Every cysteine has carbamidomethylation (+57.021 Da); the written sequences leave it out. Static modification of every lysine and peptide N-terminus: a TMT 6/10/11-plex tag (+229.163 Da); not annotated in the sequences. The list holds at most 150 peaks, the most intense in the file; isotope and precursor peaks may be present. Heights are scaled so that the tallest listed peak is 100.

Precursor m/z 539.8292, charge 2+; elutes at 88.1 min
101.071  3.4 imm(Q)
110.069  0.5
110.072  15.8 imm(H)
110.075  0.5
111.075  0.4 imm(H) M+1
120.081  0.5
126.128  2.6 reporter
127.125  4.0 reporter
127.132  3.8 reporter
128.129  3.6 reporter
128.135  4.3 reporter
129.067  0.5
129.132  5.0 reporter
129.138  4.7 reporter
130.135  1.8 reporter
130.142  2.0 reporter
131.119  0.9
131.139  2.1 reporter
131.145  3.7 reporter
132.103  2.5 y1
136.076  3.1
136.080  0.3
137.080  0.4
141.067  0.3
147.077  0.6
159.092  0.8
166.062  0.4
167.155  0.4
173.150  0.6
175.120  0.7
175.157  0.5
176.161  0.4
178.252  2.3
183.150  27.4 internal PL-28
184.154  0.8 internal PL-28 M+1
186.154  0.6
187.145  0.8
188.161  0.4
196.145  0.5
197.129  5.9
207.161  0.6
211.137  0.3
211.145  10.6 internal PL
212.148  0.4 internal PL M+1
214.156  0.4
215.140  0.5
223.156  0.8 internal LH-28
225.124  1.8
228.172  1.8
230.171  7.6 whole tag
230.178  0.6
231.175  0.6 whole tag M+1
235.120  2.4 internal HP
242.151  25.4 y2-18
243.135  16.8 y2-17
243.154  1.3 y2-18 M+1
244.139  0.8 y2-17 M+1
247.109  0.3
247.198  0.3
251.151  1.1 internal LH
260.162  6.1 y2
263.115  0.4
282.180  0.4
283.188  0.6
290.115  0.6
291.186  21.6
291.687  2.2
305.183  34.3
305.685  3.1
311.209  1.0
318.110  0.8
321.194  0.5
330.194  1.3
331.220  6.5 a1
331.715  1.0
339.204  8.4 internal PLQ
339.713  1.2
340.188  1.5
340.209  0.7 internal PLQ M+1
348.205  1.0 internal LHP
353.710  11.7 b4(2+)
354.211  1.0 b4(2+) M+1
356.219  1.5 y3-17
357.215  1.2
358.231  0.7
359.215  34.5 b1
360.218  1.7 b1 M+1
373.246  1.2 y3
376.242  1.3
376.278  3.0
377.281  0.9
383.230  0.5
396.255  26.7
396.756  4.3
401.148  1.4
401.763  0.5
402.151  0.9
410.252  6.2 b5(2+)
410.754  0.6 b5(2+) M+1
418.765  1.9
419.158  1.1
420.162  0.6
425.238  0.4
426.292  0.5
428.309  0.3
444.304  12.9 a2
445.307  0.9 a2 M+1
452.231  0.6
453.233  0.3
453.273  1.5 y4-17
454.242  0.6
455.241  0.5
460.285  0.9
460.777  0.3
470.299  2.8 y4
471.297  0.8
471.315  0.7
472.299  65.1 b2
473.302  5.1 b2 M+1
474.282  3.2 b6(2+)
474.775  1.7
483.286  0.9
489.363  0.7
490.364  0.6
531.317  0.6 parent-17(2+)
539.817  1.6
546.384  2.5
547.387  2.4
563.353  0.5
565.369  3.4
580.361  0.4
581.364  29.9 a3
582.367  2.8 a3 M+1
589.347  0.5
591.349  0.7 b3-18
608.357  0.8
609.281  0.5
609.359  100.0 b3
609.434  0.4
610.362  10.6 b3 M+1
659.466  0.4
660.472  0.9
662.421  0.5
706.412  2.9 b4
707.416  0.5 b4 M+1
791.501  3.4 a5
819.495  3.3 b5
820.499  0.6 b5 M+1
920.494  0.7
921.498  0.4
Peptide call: ELHPLQL
Reliability: 0.98
Modifications: only the fixed ones
Precursor error: +4.9 ppm
Matched intensity: 74%
Cleavages seen: 6 of 6
Precursor neutral mass: 1077.644 Da

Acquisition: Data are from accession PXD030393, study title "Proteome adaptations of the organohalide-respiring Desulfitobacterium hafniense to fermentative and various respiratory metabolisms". The origin of the sample is Desulfitobacterium hafniense DCB-2. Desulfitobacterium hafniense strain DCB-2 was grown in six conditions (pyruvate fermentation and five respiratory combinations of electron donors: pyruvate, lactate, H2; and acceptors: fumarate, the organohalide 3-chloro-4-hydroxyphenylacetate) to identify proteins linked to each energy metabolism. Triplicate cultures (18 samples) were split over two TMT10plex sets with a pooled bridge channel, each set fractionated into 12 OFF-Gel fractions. Sample details: strain: DCB-2; material: cells; extract: OFF-Gel peptide fraction; fraction: 04. The proteins were cleaved with trypsin. Acquisition: HCD on Orbitrap Fusion Lumos.